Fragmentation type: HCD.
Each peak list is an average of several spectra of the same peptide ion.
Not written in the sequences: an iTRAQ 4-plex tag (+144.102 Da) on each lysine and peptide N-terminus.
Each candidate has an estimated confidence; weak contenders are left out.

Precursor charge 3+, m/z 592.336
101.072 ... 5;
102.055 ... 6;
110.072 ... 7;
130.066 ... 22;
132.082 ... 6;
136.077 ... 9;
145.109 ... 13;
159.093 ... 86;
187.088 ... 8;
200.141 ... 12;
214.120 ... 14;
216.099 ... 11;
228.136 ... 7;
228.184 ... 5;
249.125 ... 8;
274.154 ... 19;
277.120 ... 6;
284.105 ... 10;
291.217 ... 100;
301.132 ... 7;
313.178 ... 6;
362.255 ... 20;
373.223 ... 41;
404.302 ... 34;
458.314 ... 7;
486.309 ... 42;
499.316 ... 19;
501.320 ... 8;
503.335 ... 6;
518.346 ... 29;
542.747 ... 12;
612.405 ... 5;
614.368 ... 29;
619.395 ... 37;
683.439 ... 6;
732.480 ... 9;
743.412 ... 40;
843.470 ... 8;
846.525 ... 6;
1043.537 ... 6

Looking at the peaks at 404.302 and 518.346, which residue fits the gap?
A difference of 114.044 is observed; it matches asparagine (N), residue mass 114.043.

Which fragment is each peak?
101.072 (Imm-Q), 102.055 (Imm-E), 145.109 (whole tag), 159.093 (Imm-W), 200.141 (int. NL-CO), 216.099 (int. TN), 228.136 (int. NL), 274.154 (b1), 291.217 (y1), 301.132 (int. WN), 373.223 (b2), 404.302 (y2), 458.314 (a3), 486.309 (b3), 501.320 (y3-NH3), 518.346 (y3), 614.368 (b4), 619.395 (y4), 732.480 (y5), 743.412 (b5), 846.525 (y6), 1043.537 (b7)

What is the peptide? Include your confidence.
EVIQEWNLTNIK - confident, 99%

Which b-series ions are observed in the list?
b1, b2, b3, b4, b5 and b7.